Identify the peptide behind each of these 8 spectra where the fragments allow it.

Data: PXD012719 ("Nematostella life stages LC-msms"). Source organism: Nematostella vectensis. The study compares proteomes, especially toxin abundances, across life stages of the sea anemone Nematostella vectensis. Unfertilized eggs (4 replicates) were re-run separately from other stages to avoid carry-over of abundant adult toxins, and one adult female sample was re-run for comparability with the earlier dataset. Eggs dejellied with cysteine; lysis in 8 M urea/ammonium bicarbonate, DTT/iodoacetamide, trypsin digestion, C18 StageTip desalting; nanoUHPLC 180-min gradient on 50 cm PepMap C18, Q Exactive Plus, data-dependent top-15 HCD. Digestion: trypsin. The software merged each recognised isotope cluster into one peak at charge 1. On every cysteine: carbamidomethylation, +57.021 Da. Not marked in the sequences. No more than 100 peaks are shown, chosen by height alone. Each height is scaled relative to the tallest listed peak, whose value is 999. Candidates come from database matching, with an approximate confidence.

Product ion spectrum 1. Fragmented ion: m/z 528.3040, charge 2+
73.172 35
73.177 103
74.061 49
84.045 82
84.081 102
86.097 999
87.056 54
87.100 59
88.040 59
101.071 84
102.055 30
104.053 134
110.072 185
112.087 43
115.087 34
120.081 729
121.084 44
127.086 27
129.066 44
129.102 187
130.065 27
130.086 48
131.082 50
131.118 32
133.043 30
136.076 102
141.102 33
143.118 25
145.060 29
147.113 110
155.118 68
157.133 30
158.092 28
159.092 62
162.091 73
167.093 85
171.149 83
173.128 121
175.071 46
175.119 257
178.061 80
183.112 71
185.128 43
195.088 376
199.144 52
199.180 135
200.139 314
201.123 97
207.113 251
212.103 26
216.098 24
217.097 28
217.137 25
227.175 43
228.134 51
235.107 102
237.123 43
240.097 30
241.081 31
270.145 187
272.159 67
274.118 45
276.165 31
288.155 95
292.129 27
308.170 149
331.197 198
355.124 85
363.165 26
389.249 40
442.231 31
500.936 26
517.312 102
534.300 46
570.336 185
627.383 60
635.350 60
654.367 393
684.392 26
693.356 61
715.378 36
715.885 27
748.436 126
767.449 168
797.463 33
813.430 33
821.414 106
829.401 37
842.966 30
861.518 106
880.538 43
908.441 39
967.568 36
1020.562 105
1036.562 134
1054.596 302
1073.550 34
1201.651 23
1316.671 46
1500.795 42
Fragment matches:
74.061: imm T
86.097: imm L/I
87.100: imm L/I 13C
110.072: imm H
112.087: imm R-NH3
136.076: imm Y
158.092: y1-NH3
167.093: a2
175.119: y1
195.088: b2
308.170: b3
534.300: y4
635.350: y5
748.436: y6
861.518: y7
Peptide call: GHLLTPYVR - 0.75; else SSLLHQLTR via the M+1 peak - 0.10
The fragments do not clearly separate these candidates.
Neutral mass: 1054.593 Da

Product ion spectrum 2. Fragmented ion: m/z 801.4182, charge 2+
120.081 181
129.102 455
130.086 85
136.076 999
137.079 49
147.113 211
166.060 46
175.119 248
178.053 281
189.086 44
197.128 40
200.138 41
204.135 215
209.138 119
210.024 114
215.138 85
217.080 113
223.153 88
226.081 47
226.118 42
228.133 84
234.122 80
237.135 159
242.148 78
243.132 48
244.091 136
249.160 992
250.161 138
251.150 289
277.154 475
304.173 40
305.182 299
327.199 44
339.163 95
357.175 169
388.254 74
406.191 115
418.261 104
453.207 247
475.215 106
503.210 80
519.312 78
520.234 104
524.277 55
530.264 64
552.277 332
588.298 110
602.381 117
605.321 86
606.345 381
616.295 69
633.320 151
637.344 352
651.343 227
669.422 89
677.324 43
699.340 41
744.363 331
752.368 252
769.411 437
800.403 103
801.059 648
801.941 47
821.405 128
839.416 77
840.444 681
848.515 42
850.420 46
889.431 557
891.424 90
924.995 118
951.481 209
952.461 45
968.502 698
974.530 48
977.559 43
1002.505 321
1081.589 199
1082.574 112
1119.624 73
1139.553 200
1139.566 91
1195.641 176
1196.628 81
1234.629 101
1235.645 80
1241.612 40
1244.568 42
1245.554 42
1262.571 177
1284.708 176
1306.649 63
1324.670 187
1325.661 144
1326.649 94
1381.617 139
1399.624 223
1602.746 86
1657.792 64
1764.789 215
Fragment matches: no ion series assigned
Peptide call: none found
Neutral mass: 1600.822 Da

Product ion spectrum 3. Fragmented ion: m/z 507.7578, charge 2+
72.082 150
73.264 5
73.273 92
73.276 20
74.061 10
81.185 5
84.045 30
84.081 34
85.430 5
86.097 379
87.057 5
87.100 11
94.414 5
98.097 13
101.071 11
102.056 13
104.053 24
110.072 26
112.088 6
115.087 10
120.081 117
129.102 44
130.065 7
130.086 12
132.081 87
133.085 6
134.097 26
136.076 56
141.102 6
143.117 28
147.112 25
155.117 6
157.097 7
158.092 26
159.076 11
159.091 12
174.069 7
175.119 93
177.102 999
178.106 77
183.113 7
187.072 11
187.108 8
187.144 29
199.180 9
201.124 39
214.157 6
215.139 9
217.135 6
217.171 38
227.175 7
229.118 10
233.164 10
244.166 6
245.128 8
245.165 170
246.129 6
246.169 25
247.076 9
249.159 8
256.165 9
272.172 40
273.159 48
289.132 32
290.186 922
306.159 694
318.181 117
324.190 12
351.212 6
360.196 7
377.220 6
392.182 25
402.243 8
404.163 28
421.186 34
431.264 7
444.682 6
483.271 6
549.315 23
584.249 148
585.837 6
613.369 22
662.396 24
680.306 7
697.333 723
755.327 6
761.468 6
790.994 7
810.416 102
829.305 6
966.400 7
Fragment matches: no ion series assigned
Peptide call: no reliable match
Neutral mass: 1013.501 Da

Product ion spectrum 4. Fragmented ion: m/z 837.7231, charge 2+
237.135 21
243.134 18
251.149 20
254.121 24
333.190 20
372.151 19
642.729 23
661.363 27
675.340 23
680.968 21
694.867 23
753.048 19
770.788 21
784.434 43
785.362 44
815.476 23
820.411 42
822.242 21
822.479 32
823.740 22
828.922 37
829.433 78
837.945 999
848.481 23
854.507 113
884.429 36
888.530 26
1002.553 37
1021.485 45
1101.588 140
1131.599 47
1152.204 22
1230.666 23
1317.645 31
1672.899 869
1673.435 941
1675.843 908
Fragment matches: no ion series assigned
Peptide call: unidentified
Neutral mass: 1673.432 Da

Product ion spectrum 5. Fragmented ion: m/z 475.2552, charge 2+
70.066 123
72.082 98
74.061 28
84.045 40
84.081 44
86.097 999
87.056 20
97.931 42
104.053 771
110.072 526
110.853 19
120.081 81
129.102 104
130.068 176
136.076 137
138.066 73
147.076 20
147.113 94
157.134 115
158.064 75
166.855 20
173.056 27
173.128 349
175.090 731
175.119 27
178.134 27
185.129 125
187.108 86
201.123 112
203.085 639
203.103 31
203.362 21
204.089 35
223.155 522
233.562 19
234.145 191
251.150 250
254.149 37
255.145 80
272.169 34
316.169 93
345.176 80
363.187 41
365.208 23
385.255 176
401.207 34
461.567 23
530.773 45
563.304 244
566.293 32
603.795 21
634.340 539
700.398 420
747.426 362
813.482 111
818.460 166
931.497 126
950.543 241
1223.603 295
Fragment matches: no ion series assigned
Peptide call: no confident match
Neutral mass: 948.496 Da

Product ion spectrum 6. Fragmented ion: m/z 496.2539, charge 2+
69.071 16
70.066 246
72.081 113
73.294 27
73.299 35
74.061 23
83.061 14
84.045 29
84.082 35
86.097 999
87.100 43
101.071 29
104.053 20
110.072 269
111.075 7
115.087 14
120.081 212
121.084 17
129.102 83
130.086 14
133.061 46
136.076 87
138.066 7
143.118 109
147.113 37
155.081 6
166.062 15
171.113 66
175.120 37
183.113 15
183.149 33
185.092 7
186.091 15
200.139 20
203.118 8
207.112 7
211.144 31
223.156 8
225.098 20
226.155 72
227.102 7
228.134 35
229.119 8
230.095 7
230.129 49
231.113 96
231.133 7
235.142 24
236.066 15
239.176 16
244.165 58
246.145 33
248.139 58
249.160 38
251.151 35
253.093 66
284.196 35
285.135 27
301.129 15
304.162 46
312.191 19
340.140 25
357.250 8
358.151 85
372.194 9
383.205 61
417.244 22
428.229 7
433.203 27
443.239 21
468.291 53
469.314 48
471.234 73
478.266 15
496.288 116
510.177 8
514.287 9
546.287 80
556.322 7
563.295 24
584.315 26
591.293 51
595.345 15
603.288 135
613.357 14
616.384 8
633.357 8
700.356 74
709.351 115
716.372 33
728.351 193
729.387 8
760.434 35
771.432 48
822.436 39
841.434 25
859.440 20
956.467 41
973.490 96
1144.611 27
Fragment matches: no ion series assigned
Peptide call: none found
Neutral mass: 990.493 Da

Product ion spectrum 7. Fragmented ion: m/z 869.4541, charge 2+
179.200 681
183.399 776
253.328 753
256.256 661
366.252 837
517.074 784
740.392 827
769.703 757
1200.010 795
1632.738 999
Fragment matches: no ion series assigned
Peptide call: not identified
Neutral mass: 1736.894 Da

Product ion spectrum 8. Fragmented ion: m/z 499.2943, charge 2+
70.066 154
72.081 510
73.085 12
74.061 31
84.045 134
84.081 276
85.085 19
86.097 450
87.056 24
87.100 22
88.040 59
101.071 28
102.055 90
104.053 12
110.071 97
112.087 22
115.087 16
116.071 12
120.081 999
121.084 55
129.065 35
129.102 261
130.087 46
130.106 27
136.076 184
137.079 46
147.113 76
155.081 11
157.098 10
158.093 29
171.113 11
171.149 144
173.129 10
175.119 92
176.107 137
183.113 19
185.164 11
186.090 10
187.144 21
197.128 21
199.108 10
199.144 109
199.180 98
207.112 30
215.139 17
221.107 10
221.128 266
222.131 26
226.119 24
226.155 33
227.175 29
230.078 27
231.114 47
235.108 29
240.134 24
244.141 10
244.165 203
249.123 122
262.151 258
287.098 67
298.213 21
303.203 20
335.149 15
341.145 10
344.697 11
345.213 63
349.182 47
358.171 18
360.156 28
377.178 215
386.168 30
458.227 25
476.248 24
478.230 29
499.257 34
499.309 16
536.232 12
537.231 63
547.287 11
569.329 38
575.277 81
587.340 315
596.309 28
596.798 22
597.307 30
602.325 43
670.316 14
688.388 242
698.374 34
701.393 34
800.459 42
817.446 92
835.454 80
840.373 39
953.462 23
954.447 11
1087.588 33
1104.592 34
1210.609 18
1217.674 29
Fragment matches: no ion series assigned
Peptide call: no confident match
Neutral mass: 996.574 Da